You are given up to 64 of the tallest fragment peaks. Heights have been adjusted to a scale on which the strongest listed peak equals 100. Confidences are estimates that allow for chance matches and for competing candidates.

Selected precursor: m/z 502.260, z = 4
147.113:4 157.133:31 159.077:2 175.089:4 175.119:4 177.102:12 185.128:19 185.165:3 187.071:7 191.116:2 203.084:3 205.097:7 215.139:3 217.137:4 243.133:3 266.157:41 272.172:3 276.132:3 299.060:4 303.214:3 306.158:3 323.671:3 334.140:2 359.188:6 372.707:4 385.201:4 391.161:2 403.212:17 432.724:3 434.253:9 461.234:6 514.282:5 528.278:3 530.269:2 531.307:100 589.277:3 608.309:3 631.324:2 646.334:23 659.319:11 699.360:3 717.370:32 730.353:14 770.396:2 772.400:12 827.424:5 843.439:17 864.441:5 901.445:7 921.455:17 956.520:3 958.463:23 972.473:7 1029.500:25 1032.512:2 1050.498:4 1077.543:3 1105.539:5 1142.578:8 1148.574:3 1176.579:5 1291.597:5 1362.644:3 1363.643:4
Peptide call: LAMIREELEGFADPMRK, confident
Calculated mass: 2005.0125 Da
Bond coverage: 11 of 16
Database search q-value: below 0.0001
Order not fixed by the main ion series: L1-A2, M3-E7
Identified fragments: y4 = 531.31, y4(2+) = 266.16, y6 = 717.37, a2 = 157.13, y5 = 646.33, b2 = 185.13, y8 = 921.46, b7 = 843.44, GF-CO internal = 177.10, y3 = 434.25, b10 = 1142.58, EG internal = 187.07, GF internal = 205.10, y8(2+) = 461.23, y6(2+) = 359.19, y7 = 864.44, y4-NH3 = 514.28, PMR internal = 385.20, AM-CO internal = 175.09, y1 = 147.11, y9 = 1050.50, EL-CO internal = 215.14, GFA internal = 276.13, y2 = 303.21, y7(2+) = 432.72, EL internal = 243.13, y5(2+) = 323.67, AM internal = 203.08, y6-H2O = 699.36, IREE internal = 528.28, b8 = 956.52, EG-CO internal = 159.08, GFAD internal = 391.16, EGF internal = 334.14

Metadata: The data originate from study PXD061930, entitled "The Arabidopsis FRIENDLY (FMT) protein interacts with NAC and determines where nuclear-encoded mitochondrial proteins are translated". The sample analysed here came from Arabidopsis thaliana. Seedlings grown 8 days in liquid medium, labelled 6 h with 100 µM biotin (optionally 1 h cycloheximide pre-treatment); streptavidin purification of biotinylated proteins, on-bead trypsin digestion; EASY-nLC 1000 with Q Exactive Plus. Experimental condition: material: seedlings; time: 8 days growth, 6 h biotin labelling; medium: liquid medium; extract: streptavidin-purified biotinylated proteins, on-bead trypsin digest. Protease: trypsin. The peptides were measured on Q Exactive Plus.